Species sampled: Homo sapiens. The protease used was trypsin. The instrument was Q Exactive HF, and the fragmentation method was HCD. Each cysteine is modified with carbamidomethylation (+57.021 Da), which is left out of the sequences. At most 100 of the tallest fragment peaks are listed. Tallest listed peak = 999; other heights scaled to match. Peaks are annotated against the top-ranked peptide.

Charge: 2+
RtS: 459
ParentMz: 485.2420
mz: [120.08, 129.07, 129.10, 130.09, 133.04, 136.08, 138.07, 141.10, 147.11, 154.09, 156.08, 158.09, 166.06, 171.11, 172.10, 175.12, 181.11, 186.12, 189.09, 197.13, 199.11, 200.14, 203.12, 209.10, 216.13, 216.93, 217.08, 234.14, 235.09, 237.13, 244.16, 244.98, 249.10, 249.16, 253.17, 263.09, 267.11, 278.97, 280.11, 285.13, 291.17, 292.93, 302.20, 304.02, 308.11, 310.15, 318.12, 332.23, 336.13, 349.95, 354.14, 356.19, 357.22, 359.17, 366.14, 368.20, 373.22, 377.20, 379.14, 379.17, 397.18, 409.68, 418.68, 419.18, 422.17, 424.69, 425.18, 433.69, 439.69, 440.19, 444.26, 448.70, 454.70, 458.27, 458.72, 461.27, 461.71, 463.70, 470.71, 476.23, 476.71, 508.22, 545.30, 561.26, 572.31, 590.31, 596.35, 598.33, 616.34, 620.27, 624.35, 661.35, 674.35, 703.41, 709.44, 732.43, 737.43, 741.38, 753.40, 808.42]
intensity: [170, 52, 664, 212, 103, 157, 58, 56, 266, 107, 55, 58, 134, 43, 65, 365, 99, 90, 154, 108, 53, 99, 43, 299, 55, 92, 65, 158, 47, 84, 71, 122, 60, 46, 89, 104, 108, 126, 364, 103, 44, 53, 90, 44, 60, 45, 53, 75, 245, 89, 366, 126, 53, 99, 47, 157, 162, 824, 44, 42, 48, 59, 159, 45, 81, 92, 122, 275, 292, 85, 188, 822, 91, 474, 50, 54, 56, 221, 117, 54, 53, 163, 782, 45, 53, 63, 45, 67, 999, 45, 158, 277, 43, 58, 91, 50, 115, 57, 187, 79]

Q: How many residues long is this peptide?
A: Residues: 9.

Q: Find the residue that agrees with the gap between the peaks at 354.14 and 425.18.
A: Subtraction gives 71.04, which matches the residue mass of alanine (A) (71.04).

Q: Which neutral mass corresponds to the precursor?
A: First m/z − 1.00728, then × 2: 968.469 Da.

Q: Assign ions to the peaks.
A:
m/z 175.12: y1 +R
m/z 373.22: y3 +PT
m/z 444.26: y4 +A
m/z 545.30: y5 +T
m/z 616.34: y6 +A
m/z 753.40: y7 +H
m/z 377.20: y7++
m/z 217.08: b2 +SE
m/z 354.14: b3 +H
m/z 425.18: b4 +A
m/z 158.09: y1-NH3
m/z 356.19: y3-NH3
m/z 598.33: y6-H2O
m/z 368.20: y7-H2O++
m/z 336.13: b3-H2O
m/z 508.22: b5-H2O
m/z 189.09: a2
m/z 397.18: a4
m/z 476.23: p-H2O++
m/z 310.15: internal HAT

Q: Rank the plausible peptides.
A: {"SEHATAPTR": 0.99}

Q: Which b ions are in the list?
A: b2, b3 and b4.